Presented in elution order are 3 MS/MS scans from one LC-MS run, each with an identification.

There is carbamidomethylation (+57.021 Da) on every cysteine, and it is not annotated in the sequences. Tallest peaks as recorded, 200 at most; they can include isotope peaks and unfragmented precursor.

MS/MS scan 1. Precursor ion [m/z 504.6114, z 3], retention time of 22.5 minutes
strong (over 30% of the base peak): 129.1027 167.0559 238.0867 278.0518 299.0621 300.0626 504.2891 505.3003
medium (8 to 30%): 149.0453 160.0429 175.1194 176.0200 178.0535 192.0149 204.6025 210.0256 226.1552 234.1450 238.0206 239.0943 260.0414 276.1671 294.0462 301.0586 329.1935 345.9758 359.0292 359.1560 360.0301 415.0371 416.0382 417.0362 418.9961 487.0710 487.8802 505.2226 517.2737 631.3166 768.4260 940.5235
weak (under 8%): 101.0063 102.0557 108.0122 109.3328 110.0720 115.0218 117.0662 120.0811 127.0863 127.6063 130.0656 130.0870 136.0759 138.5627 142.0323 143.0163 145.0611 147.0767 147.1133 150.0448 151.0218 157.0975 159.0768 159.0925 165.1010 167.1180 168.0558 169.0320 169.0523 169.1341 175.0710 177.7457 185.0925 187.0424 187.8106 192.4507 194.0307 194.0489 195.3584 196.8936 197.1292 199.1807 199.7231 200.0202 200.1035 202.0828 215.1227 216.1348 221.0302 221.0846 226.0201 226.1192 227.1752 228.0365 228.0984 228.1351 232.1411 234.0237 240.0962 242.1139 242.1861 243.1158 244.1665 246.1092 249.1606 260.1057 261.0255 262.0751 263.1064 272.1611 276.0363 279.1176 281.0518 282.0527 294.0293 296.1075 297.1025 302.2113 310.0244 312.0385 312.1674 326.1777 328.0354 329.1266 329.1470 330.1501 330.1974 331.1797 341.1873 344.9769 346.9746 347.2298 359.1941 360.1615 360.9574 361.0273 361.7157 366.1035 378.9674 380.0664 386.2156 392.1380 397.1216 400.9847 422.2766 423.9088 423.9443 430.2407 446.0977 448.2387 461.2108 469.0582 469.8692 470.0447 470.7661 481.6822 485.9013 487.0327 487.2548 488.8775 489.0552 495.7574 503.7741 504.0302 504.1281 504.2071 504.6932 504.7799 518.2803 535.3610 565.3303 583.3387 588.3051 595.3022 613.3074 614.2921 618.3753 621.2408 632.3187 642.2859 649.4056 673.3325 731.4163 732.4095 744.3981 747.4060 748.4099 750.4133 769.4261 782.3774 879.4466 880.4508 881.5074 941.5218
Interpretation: SGTTPKPVINSTPGR, 0.90
Elemental formula: C64H110N20O22
Explained intensity: 12%
Source protein: Cell division cycle 5-like protein (CDC5L, Q99459)
Order not fixed by the main ion series: S1-G2, P5-K6, P7-V8
Labelled peaks: 175.12 y_1, 232.14 y_2, 329.19 y_3, 165.10 y_3++, 430.24 y_4, 517.27 y_5, 631.32 y_6, 744.40 y_7, 940.52 y_9, 470.77 y_9++, 583.34 y_11++, 145.06 b_2, 246.11 b_3, 768.43 b_8, 881.51 b_9, 312.17 y_3-NH3, 613.31 y_6-H2O, 614.29 y_6-NH3, 228.10 b_3-H2O, 329.15 b_4-H2O, 326.18 b_7-H2O++, 750.41 b_8-H2O, 117.07 a_2, 330.15 b_4-H2O 13C, 330.20 y_3 13C, 518.28 y_5 13C, 632.32 y_6 13C, 769.43 b_8 13C, 941.52 y_9 13C

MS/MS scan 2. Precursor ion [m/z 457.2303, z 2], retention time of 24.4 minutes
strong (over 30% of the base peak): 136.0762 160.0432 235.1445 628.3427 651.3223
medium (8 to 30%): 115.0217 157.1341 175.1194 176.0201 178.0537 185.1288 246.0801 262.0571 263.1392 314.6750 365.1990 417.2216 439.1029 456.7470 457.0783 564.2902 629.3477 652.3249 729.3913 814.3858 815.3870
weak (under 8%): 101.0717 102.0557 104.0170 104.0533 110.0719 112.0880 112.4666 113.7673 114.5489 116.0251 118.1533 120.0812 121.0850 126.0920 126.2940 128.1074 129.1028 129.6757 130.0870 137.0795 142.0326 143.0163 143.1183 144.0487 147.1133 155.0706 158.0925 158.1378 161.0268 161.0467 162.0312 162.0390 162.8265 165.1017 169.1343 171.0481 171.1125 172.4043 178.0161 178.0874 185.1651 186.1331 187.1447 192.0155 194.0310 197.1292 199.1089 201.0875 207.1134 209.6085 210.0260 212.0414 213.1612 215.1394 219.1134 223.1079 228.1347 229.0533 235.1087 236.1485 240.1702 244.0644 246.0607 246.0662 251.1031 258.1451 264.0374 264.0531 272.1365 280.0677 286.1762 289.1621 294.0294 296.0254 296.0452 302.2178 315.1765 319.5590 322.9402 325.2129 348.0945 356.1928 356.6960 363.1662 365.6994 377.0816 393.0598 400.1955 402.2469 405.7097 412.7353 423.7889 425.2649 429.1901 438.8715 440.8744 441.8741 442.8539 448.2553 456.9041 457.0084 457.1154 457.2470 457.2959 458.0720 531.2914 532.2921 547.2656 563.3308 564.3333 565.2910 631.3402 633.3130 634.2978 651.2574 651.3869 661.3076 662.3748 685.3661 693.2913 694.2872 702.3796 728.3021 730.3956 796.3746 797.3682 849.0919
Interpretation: VYSFQNR, 0.99
Elemental formula: C41H60N12O12
Explained intensity: 44%
Order not fixed by the main ion series: none
Labelled peaks: 175.12 y_1, 289.16 y_2, 417.22 y_3, 564.29 y_4, 651.32 y_5, 814.39 y_6, 263.14 b_2, 158.09 y_1-NH3, 272.14 y_2-NH3, 400.20 y_3-NH3, 547.27 y_4-NH3, 633.31 y_5-H2O, 634.30 y_5-NH3, 796.37 y_6-H2O, 235.14 a_2, 207.11 internal SF-CO, 223.11 internal YS-CO, 235.11 internal SF, 251.10 internal YS, 363.17 internal SFQ, 101.07 Q immonium, 112.09 R-NH3 immonium, 120.08 F immonium, 136.08 Y immonium, 121.09 F immonium 13C, 137.08 Y immonium 13C, 236.15 a_2 13C, 565.29 y_4 13C, 652.32 y_5 13C, 815.39 y_6 13C

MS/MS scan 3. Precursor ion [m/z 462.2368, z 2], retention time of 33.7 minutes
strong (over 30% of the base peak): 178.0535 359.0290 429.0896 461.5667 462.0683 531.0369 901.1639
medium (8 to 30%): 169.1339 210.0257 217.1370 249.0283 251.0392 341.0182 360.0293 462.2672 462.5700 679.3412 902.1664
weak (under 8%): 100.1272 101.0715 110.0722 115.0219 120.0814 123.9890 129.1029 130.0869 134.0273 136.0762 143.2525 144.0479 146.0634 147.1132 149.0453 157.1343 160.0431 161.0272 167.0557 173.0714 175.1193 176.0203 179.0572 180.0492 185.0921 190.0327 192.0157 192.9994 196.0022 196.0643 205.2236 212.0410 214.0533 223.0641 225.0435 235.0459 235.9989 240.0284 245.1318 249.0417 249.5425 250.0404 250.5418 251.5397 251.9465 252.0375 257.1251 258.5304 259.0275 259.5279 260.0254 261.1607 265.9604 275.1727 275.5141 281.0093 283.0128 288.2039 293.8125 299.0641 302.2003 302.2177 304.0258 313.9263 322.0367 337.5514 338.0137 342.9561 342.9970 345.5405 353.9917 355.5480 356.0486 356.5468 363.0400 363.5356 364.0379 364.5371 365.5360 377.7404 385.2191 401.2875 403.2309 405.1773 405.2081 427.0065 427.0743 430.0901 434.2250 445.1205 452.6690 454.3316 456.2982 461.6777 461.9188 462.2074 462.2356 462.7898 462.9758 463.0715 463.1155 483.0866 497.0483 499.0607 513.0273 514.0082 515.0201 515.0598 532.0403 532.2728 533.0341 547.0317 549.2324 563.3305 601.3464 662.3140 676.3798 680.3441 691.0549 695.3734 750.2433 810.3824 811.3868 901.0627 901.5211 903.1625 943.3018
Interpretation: LMFEQQK, 0.90
Elemental formula: C41H66N10O12S
Explained intensity: 7%
Source protein: 1-phosphatidylinositol 4,5-bisphosphate phosphodiesterase gamma-2 (PLCG2, P16885)
Order not fixed by the main ion series: none
Labelled peaks: 147.11 y_1, 275.17 y_2, 403.23 y_3, 532.27 y_4, 679.34 y_5, 810.38 y_6, 245.13 b_2, 129.10 y_1-H2O, 130.09 y_1-NH3, 385.22 y_3-H2O, 662.31 y_5-NH3, 217.14 a_2, 462.24 precursor++, 101.07 Q immonium, 120.08 F immonium, 680.34 y_5 13C, 811.39 y_6 13C

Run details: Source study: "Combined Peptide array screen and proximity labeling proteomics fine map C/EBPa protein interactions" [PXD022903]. The sample under study is from Homo sapiens. The study maps protein interactions of the transcription factor C/EBPα in myeloid cells, combining peptide array pulldowns (PRISMA) with BioID proximity labeling. In BioID, NB4 cells expressing doxycycline-inducible C/EBPα fused to the BirA* biotin ligase (isoforms p42, p30, and an arginine-to-leucine mutant of p30) are compared with cells expressing the ligase only or with non-induced cells. Experimental condition: strain: NB4; material: cells; extract: neutravidin pulldown of biotinylated proteins; method: BioID, label-free DDA, Q Exactive HF-X. The protease used was trypsin. MS2 fragmentation method: HCD.